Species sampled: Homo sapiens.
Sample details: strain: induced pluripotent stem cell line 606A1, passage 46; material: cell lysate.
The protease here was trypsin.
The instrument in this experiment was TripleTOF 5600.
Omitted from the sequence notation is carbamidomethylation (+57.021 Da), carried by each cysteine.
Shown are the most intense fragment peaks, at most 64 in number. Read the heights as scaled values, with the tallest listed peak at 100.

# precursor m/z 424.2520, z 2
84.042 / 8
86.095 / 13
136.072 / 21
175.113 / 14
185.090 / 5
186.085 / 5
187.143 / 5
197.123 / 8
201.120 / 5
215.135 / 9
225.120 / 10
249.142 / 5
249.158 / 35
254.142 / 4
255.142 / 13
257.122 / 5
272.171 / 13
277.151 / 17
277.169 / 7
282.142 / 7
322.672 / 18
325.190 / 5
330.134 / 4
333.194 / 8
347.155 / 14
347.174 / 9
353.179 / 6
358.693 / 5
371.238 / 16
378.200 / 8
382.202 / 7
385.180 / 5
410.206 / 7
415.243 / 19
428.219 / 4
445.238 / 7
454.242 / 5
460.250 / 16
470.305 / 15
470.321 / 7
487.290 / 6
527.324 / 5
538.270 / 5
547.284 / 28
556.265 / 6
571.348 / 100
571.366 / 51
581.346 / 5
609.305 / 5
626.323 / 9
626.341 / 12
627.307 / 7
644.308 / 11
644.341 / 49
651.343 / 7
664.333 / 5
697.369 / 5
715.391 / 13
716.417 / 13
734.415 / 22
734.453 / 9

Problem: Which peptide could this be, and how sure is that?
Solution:
#1 LYTVVPR (prob. 0.99)

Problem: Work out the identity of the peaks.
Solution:
| m/z | ion |
|---|---|
| 571.348 | y5 |
| 249.158 | a2 |
| 734.415 | y6 |
| 136.072 | immonium Y |
| 415.243 | prec-18(2+) |
| 277.151 | b2 |
| 371.238 | y3 |
| 470.305 | y4 |
| 255.142 | y2-17 |
| 272.171 | y2 |
| 86.095 | immonium L/I |
| 378.200 | b3 |
| 277.169 | y5-18(2+) |

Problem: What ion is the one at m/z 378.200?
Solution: Ion: b3. m/z: 378.200. Corresponds to the first 3 residues (LYT), charge 1+.

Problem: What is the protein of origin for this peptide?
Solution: Isoleucine--tRNA ligase, cytoplasmic (IARS1, P41252), residues 716 to 722.